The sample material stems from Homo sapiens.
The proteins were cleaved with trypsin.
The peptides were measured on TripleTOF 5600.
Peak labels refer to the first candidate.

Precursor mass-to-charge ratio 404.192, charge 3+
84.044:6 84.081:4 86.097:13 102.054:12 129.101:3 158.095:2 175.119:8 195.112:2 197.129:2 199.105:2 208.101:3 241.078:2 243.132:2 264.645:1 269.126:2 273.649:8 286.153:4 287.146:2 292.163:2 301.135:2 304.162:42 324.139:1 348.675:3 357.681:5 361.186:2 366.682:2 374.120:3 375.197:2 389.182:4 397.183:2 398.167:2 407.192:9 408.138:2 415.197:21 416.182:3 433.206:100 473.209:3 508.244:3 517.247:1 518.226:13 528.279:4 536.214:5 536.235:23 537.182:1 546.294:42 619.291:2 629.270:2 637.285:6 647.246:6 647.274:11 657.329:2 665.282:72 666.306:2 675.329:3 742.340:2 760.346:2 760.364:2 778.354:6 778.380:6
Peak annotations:
y3	433.206
b5	665.282
y4	546.294
y2	304.162
b4	536.235
y3-H2O	415.197
immonium L/I	86.097
b4-H2O	518.226
immonium E	102.054
b5-H2O	647.274
b3	407.192
y1	175.119
y4++	273.649
b6	778.354
a5	637.285
immonium E-H2O	84.044
b3-H2O	389.182
immonium K-NH3	84.081
y2-H2O	286.153
y4-H2O	528.279
internal-DEE	374.120
y3-NH3	416.182
a4	508.244
y5	675.329
y3-H2O++	208.101
b2	292.163
y5-H2O	657.329
internal-YDE	408.138
y1-NH3	158.095
internal-EL	243.132
b6-H2O	760.346
internal-YDEE	537.182
b5-H2O++	324.139
y4-H2O++	264.645
Hits:
1. KYDEELEER (prob. 0.99)
Mods: none
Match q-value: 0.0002
Protein: Transgelin (TAGLN, Q01995)
Taxon: Homo sapiens
Stretches of unproven order: K1-Y2